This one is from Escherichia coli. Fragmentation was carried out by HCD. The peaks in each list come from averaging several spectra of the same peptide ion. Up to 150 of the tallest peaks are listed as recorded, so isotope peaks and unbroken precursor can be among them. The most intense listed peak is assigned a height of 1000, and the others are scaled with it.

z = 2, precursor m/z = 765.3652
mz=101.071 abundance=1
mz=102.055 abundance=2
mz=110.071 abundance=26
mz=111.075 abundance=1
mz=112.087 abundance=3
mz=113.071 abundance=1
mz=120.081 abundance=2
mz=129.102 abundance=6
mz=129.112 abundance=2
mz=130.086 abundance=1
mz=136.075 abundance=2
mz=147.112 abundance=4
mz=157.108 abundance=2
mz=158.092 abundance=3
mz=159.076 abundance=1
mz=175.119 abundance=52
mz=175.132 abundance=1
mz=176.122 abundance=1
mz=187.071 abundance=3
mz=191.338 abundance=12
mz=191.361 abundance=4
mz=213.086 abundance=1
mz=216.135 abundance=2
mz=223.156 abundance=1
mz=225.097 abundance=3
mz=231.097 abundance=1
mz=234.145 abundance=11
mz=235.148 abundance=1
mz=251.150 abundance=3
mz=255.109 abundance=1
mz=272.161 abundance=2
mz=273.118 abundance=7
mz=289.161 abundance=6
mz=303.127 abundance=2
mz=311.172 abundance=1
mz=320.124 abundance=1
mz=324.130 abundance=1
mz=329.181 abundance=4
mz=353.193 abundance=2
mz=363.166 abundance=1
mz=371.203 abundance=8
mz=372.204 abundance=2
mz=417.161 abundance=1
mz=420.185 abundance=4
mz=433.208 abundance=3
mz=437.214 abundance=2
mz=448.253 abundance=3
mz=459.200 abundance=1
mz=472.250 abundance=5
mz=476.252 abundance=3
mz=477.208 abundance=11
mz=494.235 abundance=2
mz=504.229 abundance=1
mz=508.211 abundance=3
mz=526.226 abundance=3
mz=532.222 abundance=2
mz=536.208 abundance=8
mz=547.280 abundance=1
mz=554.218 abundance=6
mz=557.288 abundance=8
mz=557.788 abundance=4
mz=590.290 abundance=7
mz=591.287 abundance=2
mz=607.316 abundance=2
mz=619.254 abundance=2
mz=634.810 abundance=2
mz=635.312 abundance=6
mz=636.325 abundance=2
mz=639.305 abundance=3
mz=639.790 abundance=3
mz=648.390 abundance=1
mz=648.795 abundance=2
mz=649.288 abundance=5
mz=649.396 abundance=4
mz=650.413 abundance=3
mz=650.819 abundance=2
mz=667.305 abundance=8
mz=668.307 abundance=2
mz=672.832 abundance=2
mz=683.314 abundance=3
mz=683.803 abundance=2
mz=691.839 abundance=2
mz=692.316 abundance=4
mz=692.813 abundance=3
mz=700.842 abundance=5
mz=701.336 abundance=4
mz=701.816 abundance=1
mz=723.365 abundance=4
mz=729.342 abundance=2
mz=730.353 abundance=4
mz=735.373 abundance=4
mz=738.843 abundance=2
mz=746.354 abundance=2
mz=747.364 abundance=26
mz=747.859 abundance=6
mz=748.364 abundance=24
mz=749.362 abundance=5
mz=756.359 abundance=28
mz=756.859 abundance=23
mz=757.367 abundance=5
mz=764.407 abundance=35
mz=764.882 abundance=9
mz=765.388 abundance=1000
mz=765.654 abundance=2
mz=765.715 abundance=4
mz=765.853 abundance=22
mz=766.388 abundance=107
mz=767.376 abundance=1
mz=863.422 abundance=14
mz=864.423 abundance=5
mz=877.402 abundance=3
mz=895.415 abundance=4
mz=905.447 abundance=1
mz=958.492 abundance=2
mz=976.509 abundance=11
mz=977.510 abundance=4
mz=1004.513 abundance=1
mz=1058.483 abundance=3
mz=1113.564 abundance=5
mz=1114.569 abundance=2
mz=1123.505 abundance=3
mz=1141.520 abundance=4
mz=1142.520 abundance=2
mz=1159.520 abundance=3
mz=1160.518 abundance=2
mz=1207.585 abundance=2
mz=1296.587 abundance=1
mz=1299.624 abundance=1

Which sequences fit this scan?
ETGEHLVEYTHSK (almost certain)

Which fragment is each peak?
| m/z | ion |
|---|---|
| 102.055 | a1 |
| 110.071 | Imm-H |
| 111.075 | Imm-H isotope |
| 129.102 | y1-H2O |
| 130.086 | y1-NH3 |
| 136.075 | Imm-Y |
| 147.112 | y1 |
| 159.076 | TG internal |
| 187.071 | GE internal |
| 213.086 | b2-H2O |
| 216.135 | y2-H2O |
| 223.156 | HL-CO internal |
| 225.097 | HS internal |
| 231.097 | b2 |
| 234.145 | y2 |
| 235.148 | y2 isotope |
| 251.150 | HL internal |
| 324.130 | GEH internal |
| 353.193 | y3-H2O |
| 371.203 | y3 |
| 372.204 | y3 isotope |
| 417.161 | b4 |
| 437.214 | GEHL internal |
| 472.250 | y4 |
| 526.226 | a5 |
| 536.208 | b5-H2O |
| 554.218 | b5 |
| 557.288 | y9²⁺ |
| 557.788 | y9²⁺ isotope |
| 635.312 | y5 |
| 636.325 | y5 isotope |
| 639.305 | a6 |
| 639.790 | b11-H2O²⁺ |
| 648.795 | b11²⁺ |
| 649.288 | b6-H2O |
| 667.305 | b6 |
| 668.307 | b6 isotope |
| 683.314 | b12-H2O²⁺ |
| 691.839 | y12-H2O²⁺ |
| 692.316 | b12²⁺ |
| 692.813 | b12²⁺ isotope |
| 700.842 | y12²⁺ |
| 701.336 | y12²⁺ isotope |
| 746.354 | y6-H2O |
| 756.359 | precursor-H2O²⁺ |
| 756.859 | precursor-H2O²⁺ isotope |
| 757.367 | precursor-H2O²⁺ 2nd isotope |
| 863.422 | y7 |
| 864.423 | y7 isotope |
| 877.402 | b8-H2O |
| 895.415 | b8 |
| 958.492 | y8-H2O |
| 976.509 | y8 |
| 977.510 | y8 isotope |
| 1058.483 | b9 |
| 1113.564 | y9 |
| 1114.569 | y9 isotope |
| 1141.520 | b10-H2O |
| 1142.520 | b10-H2O isotope |
| 1159.520 | b10 |
| 1160.518 | b10 isotope |
| 1296.587 | b11 |
| 1299.624 | y11 |